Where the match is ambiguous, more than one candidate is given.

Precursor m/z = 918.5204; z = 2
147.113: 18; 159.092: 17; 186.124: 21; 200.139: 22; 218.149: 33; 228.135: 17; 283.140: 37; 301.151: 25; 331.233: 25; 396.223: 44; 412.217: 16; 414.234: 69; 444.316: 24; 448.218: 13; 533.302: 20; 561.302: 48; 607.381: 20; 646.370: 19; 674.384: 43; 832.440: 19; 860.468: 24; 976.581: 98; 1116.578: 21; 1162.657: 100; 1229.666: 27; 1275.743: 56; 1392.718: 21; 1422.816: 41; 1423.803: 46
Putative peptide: DGKLFLWGQALYIIAK, probability 99%
Chemical formula: C90H138N20O21; Precursor error: -4.5 ppm; Explained intensity: 85%; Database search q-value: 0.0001; Protein: Phosphorylase b kinase regulatory subunit beta (Phkb, Q7TSH2); Residues: 429-444; Protein's organism: Mus musculus; Precursor neutral mass: 1835.026 Da
Ion assignments: 1162.657 y10 | 976.581 y9 | 414.234 b4 | 1275.743 y11 | 561.302 b5 | 396.223 b4-H2O | 674.384 b6 | 1422.816 y12 | 283.140 b3-H2O | 218.149 y2 | 1229.666 b11 | 301.151 b3 | 331.233 y3 | 444.316 y4 | 860.468 b7 | 200.139 y2-H2O | 1392.718 b12 | 1116.578 b10 | 186.124 int GK | 607.381 y5 | 147.113 y1 | 159.092 imm W

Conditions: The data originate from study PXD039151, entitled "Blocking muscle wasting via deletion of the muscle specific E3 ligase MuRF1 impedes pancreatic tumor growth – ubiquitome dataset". Derived from Mus musculus. Sample details: material: tibialis anterior muscle (pooled); extract: diGly (K-ε-GG) ubiquitin remnant peptide enrichment. Digestion was done with trypsin. Note that the data were acquired on Orbitrap Fusion Lumos with HCD fragmentation.